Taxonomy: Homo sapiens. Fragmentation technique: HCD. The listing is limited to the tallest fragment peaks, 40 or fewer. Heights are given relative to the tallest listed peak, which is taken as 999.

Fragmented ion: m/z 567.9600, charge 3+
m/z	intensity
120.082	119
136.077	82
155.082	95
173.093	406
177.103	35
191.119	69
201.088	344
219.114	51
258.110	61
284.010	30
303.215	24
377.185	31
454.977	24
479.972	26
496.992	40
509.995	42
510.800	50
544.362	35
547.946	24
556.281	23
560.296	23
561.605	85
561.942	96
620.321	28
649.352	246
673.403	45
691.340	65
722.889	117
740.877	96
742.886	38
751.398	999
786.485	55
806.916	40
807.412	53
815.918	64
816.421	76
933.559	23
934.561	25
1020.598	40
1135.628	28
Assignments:
m/z 120.08: Imm-F
m/z 136.08: Imm-Y
m/z 173.09: a2
m/z 201.09: b2
m/z 258.11: b3
m/z 303.22: y2
m/z 510.80: y8^2
m/z 544.36: y4
m/z 649.35: y10^2
m/z 673.40: y5
m/z 722.89: y11^2
m/z 742.89: y12-17^2
m/z 751.40: y12^2
m/z 786.49: y6
m/z 806.92: y13-18^2
m/z 807.41: y13-17^2
m/z 815.92: y13^2
m/z 816.42: y13^2 isotope
m/z 933.56: y7
m/z 934.56: y7 isotope
m/z 1020.60: y8
Proposed sequence: AEGFYNSFLEQLRK
P(correct): 0.99
Calculated monoisotopic mass: 1700.8522 Da | Backbone bonds with an ion: 10 of 13